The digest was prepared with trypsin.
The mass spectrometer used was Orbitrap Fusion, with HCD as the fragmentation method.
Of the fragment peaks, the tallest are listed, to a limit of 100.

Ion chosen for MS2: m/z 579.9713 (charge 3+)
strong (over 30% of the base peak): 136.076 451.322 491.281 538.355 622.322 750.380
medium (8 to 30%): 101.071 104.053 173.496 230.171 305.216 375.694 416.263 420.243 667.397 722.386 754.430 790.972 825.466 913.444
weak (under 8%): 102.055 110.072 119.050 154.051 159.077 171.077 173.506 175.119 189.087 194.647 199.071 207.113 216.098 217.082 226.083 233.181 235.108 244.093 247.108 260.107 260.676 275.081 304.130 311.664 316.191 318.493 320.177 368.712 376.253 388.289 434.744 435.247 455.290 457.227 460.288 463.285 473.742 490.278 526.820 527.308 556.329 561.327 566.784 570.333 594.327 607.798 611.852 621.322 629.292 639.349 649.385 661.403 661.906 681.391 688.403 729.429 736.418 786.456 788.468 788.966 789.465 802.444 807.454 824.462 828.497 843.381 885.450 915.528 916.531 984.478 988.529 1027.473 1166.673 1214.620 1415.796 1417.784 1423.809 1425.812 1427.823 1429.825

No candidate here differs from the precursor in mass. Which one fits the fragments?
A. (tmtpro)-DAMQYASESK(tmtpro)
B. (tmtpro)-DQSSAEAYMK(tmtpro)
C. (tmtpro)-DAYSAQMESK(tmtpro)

Select A ((tmtpro)-DAMQYASESK(tmtpro)).

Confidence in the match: 99%
Assignments:
  101.071 immonium Q
  102.055 immonium E
  104.053 immonium M
  136.076 immonium Y
  159.077 int(AS)
  189.087 int(SE-CO)
  199.071 int(SE-H2O)
  207.113 int(YA-CO)
  217.082 int(SE)
  235.108 int(YA)
  260.107 int(MQ)
  260.676 y2-H2O++
  305.216 whole tag
  368.712 y4-H2O++
  420.243 b1
  451.322 y1
  463.285 a2
  491.281 b2
  538.355 y2
  594.327 a3
  622.322 b3
  649.385 y3-H2O
  667.397 y3
  722.386 a4
  736.418 y4-H2O
  750.380 b4
  754.430 y4
  807.454 y5-H2O
  825.466 y5
  885.450 a5
  913.444 b5
  984.478 b6
  988.529 y6